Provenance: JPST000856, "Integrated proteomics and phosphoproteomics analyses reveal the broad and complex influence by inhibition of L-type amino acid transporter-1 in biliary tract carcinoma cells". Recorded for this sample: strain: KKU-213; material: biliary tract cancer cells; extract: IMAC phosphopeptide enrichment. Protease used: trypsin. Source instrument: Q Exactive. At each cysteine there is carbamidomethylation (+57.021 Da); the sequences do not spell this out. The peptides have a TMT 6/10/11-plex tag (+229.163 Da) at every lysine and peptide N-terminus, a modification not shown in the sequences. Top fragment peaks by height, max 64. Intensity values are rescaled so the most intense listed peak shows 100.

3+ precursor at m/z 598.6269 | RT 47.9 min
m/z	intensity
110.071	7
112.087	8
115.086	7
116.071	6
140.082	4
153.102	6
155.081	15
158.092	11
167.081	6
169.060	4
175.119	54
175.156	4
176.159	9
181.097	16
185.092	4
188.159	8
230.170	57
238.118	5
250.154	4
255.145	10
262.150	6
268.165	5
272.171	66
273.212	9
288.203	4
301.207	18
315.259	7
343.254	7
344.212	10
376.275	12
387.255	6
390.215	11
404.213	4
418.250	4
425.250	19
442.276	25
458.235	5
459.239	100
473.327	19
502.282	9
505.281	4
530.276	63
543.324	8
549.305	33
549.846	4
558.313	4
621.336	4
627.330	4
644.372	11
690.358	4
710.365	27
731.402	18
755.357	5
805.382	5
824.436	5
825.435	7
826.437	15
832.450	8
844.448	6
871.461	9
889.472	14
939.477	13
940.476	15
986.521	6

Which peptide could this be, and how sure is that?
NDAPT(ph)PGTSTTPGLR 99%

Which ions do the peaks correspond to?
b2 459.239 | b3 530.276 | intact tag 230.170 | y1 175.119 | b5-H3PO4 710.365 | y4 442.276 | y4-NH3 425.250 | y7 731.402 | internal PG 155.081 | y9 889.472 | y6 644.372 | y1-NH3 158.092 | b1 344.212 | a3 502.282 | y9-H2O 871.461 | imm(R-NH3) 112.087 | y5 543.324 | y8 832.450 | y10 986.521 | internal PGL 268.165 | y2 288.203 | b4 627.330

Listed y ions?
y1, y2, y4, y5, y6, y7, y8, y9 and y10.

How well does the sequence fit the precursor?
Expected m/z 598.6259; deviation +1.6 ppm.

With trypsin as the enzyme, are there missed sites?
It has none.